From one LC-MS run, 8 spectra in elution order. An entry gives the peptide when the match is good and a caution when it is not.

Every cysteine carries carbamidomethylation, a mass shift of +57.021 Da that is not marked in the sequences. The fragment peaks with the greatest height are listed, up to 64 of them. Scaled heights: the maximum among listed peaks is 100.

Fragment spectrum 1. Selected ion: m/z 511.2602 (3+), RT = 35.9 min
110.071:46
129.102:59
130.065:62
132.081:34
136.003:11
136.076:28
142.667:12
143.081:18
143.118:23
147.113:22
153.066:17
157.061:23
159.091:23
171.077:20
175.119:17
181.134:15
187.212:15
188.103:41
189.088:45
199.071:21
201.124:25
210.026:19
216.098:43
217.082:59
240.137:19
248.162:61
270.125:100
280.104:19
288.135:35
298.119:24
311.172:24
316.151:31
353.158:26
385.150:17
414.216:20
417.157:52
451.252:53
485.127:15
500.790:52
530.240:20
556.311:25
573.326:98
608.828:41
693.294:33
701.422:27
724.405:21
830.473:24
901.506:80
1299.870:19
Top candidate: EWSEVAEKPVETK [0.99]
Calculated mass: 1530.7566 Da | Protein match: Inter-alpha-trypsin inhibitor heavy chain H4 isoform X1 (ITIH4, A0A6J2C4Q0)
Interpreted peaks:
147.113: y1+ +K
248.162: y2+ +T
573.326: y5+ +PVE
701.422: y6+ +K
830.473: y7+ +E
901.506: y8+ +A
451.252: y8++
500.790: y9++ +V
608.828: y11++ +SE
129.102: y1-H2O+
556.311: y10-H2O++
298.119: b2-H2O+
385.150: b3-H2O+
288.135: a2+
316.151: int SEV
159.091: Imm-W

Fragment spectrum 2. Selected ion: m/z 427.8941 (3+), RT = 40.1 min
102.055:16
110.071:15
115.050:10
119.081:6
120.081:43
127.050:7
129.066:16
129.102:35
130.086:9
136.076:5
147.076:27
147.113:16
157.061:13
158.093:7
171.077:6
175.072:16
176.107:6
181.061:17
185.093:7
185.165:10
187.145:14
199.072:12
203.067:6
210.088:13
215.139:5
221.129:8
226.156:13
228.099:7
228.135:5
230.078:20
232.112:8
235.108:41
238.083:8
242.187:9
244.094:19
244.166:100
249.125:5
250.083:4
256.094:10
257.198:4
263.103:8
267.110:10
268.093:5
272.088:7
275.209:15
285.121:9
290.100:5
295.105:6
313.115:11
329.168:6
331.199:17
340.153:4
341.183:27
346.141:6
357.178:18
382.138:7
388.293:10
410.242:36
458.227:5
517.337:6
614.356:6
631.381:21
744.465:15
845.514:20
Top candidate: not identified

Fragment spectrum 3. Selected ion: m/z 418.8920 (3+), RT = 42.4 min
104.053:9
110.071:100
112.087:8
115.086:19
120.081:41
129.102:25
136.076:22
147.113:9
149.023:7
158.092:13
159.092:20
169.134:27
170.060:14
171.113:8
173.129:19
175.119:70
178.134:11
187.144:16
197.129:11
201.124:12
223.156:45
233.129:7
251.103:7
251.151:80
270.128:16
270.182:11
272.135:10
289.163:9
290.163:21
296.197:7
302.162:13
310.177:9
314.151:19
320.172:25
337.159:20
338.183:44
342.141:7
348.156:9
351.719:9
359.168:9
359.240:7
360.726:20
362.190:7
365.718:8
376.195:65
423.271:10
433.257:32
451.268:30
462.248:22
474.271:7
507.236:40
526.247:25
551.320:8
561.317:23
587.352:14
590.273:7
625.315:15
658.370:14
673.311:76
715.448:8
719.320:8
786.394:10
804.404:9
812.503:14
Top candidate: no reliable match

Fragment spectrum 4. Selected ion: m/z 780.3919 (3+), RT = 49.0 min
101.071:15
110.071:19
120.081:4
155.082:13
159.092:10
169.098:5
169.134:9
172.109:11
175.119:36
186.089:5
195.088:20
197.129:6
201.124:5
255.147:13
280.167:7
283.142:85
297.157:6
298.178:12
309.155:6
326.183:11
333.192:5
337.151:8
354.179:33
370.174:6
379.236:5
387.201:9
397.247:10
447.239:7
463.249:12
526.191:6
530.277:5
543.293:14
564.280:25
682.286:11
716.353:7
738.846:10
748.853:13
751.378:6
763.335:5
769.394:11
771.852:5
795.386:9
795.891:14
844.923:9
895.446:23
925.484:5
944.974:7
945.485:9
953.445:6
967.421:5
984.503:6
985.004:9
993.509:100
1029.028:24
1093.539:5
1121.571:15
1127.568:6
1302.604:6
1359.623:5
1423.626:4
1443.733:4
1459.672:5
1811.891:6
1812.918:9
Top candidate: no reliable match

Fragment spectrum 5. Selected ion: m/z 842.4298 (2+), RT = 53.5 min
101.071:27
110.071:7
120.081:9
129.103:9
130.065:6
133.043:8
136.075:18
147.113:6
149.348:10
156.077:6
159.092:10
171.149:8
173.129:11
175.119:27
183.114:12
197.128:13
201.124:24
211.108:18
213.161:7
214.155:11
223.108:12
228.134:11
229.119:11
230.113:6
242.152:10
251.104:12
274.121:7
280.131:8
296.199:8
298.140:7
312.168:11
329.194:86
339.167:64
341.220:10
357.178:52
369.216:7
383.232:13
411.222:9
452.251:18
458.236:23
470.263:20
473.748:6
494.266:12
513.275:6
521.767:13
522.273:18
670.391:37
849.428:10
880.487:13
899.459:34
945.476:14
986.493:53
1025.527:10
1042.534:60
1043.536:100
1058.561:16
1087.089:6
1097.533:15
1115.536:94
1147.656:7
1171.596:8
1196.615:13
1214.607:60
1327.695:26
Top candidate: unknown

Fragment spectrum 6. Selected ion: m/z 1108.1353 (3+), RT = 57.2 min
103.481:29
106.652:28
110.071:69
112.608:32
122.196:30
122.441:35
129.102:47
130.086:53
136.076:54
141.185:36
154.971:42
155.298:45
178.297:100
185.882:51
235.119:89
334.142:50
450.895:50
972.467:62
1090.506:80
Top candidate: unidentified

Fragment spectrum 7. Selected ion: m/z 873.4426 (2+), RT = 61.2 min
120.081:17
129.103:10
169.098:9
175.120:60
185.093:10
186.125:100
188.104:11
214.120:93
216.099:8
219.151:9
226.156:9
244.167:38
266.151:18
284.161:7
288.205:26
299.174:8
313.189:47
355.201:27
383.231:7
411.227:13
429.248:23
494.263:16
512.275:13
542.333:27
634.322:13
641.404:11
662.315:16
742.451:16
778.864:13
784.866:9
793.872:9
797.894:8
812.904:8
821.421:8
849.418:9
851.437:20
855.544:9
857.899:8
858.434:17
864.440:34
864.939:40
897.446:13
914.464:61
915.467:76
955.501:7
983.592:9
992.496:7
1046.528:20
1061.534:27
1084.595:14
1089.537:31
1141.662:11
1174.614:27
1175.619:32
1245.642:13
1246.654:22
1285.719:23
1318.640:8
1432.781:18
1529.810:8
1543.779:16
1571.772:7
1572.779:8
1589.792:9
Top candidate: no reliable match

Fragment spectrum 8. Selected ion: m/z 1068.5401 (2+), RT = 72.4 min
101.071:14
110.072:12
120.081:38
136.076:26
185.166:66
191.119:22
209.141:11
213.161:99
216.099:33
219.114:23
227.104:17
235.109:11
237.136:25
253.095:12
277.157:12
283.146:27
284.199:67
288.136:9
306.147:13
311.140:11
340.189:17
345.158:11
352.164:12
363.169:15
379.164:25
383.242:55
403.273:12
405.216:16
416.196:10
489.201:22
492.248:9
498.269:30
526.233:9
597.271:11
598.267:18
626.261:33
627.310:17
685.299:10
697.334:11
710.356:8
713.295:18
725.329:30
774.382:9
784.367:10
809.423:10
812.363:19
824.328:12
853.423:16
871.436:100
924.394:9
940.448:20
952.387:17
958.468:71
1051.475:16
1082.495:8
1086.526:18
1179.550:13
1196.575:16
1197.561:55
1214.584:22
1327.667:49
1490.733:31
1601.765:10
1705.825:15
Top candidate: no reliable match

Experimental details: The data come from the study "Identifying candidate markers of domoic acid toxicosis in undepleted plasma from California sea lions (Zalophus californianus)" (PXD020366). Species sampled: Zalophus californianus. Re-analysis of undepleted plasma from California sea lions with or without chronic domoic acid toxicosis, to find candidate protein markers of the disease. 31 plasma samples (14 with toxicosis, 17 without) were analysed in randomized order by label-free shotgun proteomics, with a pooled sample as technical replicate. Conditions of this sample: material: plasma, undepleted. Enzyme used for proteolysis: trypsin. The peptides were measured on Orbitrap Fusion Lumos.